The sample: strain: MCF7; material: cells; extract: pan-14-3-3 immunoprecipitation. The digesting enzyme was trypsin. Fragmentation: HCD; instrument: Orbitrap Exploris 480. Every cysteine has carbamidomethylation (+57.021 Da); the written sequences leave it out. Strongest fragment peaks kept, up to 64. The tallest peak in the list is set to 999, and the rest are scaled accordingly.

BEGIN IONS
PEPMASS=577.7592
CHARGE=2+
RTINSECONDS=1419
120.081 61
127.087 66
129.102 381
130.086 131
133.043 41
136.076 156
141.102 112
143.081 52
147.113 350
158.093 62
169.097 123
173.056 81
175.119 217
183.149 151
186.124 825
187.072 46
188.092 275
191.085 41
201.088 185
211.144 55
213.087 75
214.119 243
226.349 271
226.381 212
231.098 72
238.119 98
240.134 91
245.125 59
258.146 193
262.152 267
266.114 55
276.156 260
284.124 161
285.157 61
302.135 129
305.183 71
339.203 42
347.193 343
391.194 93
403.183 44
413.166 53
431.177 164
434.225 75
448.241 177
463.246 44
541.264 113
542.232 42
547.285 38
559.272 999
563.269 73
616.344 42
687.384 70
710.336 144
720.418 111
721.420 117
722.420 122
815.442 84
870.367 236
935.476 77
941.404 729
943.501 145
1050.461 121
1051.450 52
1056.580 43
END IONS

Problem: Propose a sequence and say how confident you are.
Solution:
  NVACFEESAK (confident, 99%)

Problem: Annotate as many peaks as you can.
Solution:
186.124  a2
941.404  y8
129.102  y1-18
147.113  y1
214.119  b2
870.367  y7
710.336  y6
130.086  y1-17
434.225  y4
563.269  y5
305.183  y3
120.081  Imm-F
285.157  b3
133.043  Imm-C(cam)

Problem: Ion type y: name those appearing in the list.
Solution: y1, y3, y4, y5, y6, y7 and y8.

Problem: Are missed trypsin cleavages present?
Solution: None present.

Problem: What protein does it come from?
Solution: Prolactin receptor (PRLR, P16471), residues 568 to 577.